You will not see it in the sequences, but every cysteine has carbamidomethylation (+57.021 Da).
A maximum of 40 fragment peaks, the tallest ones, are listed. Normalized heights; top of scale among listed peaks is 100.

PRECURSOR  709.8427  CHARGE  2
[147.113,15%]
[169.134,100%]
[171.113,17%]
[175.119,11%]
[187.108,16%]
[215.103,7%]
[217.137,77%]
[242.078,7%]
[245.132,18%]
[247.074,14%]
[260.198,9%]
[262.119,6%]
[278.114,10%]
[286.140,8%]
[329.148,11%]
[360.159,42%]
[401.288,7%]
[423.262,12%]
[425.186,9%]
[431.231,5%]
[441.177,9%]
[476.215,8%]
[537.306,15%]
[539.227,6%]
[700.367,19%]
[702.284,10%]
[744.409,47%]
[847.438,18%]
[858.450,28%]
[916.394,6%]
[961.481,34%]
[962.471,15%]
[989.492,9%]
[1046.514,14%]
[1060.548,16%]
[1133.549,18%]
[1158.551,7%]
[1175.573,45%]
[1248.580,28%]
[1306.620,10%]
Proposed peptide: AVDSGMNPMDLLR - 99%
Chemical formula: C58H99N17O20S2; Precursor error: +1.0 ppm; Intensity explained: 25%; Cleavages seen: 8 of 12; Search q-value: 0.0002
Assigned peaks:
[147.113,15%] n/a
[169.134,100%] n/a
[171.113,17%] b2
[175.119,11%] y1
[187.108,16%] n/a
[215.103,7%] n/a
[217.137,77%] n/a
[242.078,7%] n/a
[245.132,18%] n/a
[247.074,14%] n/a
[260.198,9%] n/a
[262.119,6%] n/a
[278.114,10%] n/a
[286.140,8%] b3
[329.148,11%] n/a
[360.159,42%] n/a
[401.288,7%] y3
[423.262,12%] n/a
[425.186,9%] n/a
[431.231,5%] n/a
[441.177,9%] n/a
[476.215,8%] n/a
[537.306,15%] n/a
[539.227,6%] n/a
[700.367,19%] n/a
[702.284,10%] n/a
[744.409,47%] y6
[847.438,18%] n/a
[858.450,28%] y7
[916.394,6%] n/a
[961.481,34%] n/a
[962.471,15%] n/a
[989.492,9%] y8
[1046.514,14%] y9
[1060.548,16%] n/a
[1133.549,18%] y10
[1158.551,7%] n/a
[1175.573,45%] n/a
[1248.580,28%] y11
[1306.620,10%] n/a
Further peaks fit a co-eluting peptide: LMDVNFYNYIK, 2+, precursor 710.36. Ions: y1 147.113, b2 245.132, y2 260.198, b3 360.159, y3 423.262, y4 537.306, y5 700.367, y6 847.438, y7 961.481, y8 1060.548, y9 1175.573, y10 1306.620

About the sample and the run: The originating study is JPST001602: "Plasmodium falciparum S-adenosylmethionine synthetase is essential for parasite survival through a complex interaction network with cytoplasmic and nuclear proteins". Biotin labelling (50 µM); streptavidin bead enrichment; SP3 tryptic digestion; nanoLC on HSS-T3 C18 with a 40-min gradient; Orbitrap Exploris 480 positive-mode DDA Top10; label-free quantification in MaxQuant; three technical replicates. The sample: organism: Plasmodium falciparum; strain: NF54; extract: streptavidin pull-down of biotinylated proteins; method: nanoLC-MS/MS Orbitrap Exploris 480 DDA positive mode. The protease here was trypsin. The data were collected using HCD fragmentation.